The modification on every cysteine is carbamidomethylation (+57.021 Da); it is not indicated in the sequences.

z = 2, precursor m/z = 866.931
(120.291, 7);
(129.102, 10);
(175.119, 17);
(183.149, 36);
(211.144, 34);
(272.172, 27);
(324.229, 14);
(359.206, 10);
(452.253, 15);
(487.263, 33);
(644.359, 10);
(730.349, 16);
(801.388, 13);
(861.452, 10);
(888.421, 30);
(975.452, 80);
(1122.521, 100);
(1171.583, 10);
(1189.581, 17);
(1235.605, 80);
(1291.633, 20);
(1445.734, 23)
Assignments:
175.119: y1+
359.206: y3+
487.263: y4+
730.349: y7+
801.388: y8+
888.421: y9+
975.452: y10+
1122.521: y11+
1235.605: y12+
1445.734: y14+
183.149: PI-CO internal
211.144: PI internal
324.229: PIL internal
Putative IDs:
1. EGTPILFSSAGADQPSR: secure, 99%
Calculated mass: 1731.8428 Da
Bond coverage: 10 of 16
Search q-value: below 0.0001
Precursor neutral mass: 1731.847 Da

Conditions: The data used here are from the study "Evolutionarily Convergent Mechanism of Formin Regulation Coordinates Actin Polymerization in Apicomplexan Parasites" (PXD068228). The material is from Toxoplasma gondii ME49. Conditions of this sample: strain: ME49; extract: in-gel tryptic digest. The protein sample was treated with trypsin for digestion. Instrument | Orbitrap Eclipse.